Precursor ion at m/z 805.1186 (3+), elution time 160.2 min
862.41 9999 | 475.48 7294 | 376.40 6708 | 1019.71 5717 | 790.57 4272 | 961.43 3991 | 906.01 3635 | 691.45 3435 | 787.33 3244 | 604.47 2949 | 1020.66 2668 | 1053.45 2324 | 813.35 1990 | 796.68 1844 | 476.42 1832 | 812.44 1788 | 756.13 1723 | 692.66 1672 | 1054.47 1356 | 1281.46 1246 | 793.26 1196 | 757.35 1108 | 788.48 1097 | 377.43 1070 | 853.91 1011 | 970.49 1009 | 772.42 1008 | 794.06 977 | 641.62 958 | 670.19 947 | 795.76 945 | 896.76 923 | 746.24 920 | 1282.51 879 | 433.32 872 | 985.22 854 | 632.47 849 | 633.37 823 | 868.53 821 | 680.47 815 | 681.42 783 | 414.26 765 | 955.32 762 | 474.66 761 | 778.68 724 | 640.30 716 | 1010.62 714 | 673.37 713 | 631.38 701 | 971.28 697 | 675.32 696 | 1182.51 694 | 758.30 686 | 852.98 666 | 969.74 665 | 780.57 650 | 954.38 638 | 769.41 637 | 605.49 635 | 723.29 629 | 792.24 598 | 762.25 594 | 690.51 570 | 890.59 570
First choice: QIETLQQLVEVDGGIVSEVK[TMT6plex] 99%
Mods: a TMT 6/10/11-plex tag on K20
Molecular formula: C103[13C]4H182N25[15N]O36
Calculated monoisotopic mass: 2412.3315 Da
Precursor mass error: +1.0 ppm
Matched intensity: 52%
Backbone bonds with an ion: 8 of 19
Protein's organism: Mus musculus
Interpreted peaks: y1 (376.40), y2 (475.48), y3 (604.47), y4 (691.45), y5 (790.57), y13(2+) (787.33), b11(2+) (641.62), b14(2+) (756.13), b15(2+) (812.44), b16(2+) (862.41), b18(2+) (970.49), b19(2+) (1019.71), b11-18(2+) (632.47), b17-18(2+) (896.76), b19-18(2+) (1010.62), y1 isotope (377.43), y2 isotope (476.42), y3 isotope (605.49)

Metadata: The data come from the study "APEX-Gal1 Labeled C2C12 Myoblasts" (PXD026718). Sample: Mus musculus. Recorded for this sample: strain: C2C12; material: myoblast cells; treatment: APEX-galectin-1 proximity labeling; extract: streptavidin enrichment of biotinylated proteins. The proteins had been digested by trypsin. Data were collected with CID fragmentation on Orbitrap Fusion. The fragment scans are low resolution (about ±0.5 m/z).